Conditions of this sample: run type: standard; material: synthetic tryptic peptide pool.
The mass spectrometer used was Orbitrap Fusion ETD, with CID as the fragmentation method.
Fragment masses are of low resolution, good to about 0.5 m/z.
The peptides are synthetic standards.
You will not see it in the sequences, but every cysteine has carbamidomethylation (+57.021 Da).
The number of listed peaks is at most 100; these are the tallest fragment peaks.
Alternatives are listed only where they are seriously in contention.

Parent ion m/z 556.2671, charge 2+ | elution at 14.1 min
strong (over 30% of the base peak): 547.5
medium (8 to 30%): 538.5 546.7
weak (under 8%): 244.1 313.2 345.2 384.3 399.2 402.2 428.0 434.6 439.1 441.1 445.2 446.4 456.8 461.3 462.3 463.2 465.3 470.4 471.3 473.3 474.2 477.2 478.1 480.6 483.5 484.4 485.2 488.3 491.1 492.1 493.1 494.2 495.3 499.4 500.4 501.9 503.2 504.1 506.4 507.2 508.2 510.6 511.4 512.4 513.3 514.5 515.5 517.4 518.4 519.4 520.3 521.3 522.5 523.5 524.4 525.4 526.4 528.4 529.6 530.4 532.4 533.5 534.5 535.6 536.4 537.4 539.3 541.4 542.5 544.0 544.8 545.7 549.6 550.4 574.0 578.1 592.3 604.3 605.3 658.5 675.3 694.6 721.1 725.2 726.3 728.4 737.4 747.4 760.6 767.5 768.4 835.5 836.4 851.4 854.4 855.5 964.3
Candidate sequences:
#1 QESYTTGTPK 98%
Mods: none
Calculated monoisotopic mass: 1110.5193 Da
Explained intensity: 35%
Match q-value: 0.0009
Measured neutral mass: 1110.520 Da
Specificity: one end was not made by the enzyme
Peak identities:
- y(2), 244.1
- b(4)-NH3, 491.1
- y(5), 503.2
- y(5) M+1, 504.1
- prec-H2O(2+), 547.5
- y(6), 604.3
- y(6) M+1, 605.3
- b(8)-NH3, 851.4
- y(8), 854.4
- y(8) M+1, 855.5